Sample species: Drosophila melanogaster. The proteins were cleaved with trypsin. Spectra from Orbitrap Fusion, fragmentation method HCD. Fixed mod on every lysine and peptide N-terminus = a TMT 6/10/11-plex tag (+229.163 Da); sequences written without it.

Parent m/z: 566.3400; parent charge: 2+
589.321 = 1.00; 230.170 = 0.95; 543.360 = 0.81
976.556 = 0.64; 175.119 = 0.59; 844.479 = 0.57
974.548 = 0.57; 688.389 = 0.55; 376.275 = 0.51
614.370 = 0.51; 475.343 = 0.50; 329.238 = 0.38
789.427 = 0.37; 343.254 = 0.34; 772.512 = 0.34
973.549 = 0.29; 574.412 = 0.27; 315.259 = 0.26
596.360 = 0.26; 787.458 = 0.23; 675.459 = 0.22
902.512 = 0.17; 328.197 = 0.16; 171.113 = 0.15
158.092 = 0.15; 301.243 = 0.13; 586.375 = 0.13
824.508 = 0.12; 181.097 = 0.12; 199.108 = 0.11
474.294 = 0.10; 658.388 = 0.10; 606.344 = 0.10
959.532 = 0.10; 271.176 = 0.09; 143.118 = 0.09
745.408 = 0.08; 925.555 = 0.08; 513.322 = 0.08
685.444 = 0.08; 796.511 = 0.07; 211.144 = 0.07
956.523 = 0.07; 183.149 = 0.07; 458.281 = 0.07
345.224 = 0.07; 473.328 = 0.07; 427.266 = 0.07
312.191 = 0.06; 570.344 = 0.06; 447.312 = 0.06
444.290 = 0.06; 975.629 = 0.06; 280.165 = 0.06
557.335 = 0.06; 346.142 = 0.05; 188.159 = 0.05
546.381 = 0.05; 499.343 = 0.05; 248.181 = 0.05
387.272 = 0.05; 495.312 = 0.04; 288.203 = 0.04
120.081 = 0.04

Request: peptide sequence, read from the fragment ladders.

The 2+ precursor ion, m/z 566.3400, has neutral mass 1130.665 Da.

Take water plus a proton (19.018) as the start and read the y series from the C-terminus:
y1 175.119: +156.101 = R
y2 288.203: +113.084 = L/I
y3 345.224: +57.021 = G
y4 444.290: +99.066 = V
y5 543.360: +99.070 = V
y6 658.388: +115.028 = D
y7 789.427: +131.039 = M
Gap from the last y ion to MH+: 342.25 = L/I with the terminal +229.16

b ladder, read from the N-terminal end, beginning with a proton (1.007):
b1 343.254: +342.247 = L/I with the terminal +229.16
b2 474.294: +131.040 = M
b3 589.321: +115.027 = D
b4 688.389: +99.068 = V
b5 787.458: +99.069 = V
b6 844.479: +57.021 = G
MH+ less water exceeds the last b ion by 269.18, corresponding to a gap (could be L/I + R, in either order)

Sequence matched: IMDVVGIR (theoretical mass 1130.668 Da). The ladders do not distinguish L from I.

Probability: 0.99
Peak annotations:
143.118 → int. GI-CO
158.092 → y1-NH3
171.113 → int. GI
175.119 → y1
230.170 → whole tag
271.176 → y2-NH3
288.203 → y2
315.259 → a1
328.197 → y3-NH3
343.254 → b1
345.224 → y3
346.142 → int. MDV
427.266 → y4-NH3
444.290 → y4
474.294 → b2
543.360 → y5
557.335 → precursor-H2O++
589.321 → b3
658.388 → y6
688.389 → b4
787.458 → b5
789.427 → y7
844.479 → b6
Likely co-fragmented peptide: VPSTPLTPTVVK (3+, m/z 566.36): y1 376.275, y2 475.343, b3 513.322, y3 574.412, b4 614.370, y4 675.459, y5 772.512, b6 824.508, b7 925.555